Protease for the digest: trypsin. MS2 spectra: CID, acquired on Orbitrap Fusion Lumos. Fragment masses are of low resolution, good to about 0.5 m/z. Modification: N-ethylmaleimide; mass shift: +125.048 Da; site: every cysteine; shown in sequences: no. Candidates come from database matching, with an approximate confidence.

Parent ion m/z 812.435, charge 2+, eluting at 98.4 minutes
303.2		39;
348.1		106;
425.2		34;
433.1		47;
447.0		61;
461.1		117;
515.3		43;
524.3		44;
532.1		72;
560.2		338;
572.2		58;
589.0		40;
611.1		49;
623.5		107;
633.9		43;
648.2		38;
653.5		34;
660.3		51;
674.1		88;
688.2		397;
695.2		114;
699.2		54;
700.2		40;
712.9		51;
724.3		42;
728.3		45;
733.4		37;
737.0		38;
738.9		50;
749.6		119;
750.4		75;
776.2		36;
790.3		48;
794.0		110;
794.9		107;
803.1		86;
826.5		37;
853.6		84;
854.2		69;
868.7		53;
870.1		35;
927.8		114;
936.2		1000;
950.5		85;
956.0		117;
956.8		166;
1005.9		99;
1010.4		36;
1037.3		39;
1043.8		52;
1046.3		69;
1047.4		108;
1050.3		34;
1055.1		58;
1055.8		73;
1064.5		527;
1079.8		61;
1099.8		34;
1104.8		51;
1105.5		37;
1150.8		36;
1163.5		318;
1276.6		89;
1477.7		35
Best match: AYLLVQPDLSFETK, 99%
Modified residues: none | Formula: C76H118N16O23 | Share of listed intensity explained: 54%
Assignments:
348.1 → b3
461.1 → b4
524.3 → y4
560.2 → b5
611.1 → y5
660.3 → a6
688.2 → b6
695.2 → y12^2+
724.3 → y6
803.1 → p-18^2+
936.2 → y8
1047.4 → y9-17
1064.5 → y9
1163.5 → y10
1276.6 → y11
1477.7 → b13